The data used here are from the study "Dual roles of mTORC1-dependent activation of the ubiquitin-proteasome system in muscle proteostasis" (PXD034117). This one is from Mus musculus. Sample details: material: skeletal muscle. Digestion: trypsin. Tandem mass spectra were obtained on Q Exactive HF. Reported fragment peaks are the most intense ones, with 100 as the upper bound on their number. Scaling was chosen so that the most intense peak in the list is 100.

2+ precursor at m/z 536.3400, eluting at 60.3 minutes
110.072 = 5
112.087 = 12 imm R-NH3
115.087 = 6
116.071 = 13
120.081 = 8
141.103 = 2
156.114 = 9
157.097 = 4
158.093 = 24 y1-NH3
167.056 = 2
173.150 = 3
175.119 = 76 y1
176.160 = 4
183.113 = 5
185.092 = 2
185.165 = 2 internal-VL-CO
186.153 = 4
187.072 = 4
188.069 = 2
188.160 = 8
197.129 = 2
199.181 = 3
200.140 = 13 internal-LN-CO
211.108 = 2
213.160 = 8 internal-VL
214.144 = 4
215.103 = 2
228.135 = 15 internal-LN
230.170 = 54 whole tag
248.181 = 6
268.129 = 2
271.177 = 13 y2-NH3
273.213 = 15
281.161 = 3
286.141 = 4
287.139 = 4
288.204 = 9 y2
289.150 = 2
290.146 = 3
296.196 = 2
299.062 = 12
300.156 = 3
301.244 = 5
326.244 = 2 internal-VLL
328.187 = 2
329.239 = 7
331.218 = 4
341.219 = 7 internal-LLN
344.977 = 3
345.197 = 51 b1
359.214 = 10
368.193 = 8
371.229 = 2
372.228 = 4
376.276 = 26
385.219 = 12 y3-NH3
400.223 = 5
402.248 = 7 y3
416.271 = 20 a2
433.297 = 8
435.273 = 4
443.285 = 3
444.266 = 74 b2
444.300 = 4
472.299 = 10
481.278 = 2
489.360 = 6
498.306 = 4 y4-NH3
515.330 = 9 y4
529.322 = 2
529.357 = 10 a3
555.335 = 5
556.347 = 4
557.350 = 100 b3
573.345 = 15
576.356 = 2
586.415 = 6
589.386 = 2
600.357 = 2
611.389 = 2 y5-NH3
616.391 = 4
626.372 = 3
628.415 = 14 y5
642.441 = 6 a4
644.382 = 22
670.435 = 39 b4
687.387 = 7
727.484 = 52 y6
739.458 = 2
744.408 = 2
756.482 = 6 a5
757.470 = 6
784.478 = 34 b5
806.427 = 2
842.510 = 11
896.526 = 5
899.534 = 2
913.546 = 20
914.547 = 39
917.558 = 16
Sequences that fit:
- [TMT6plex]-DVLLNLR | firm, 99%
Modified residues: a TMT 6/10/11-plex tag on the N-terminus; Theoretical neutral mass: 1070.6651 Da; Cleavages seen: 6 of 6; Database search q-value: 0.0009; From protein: Wolframin (Wfs1, P56695); Residues: 812-818; Precursor neutral mass: 1070.665 Da; Residues the ladder does not order: none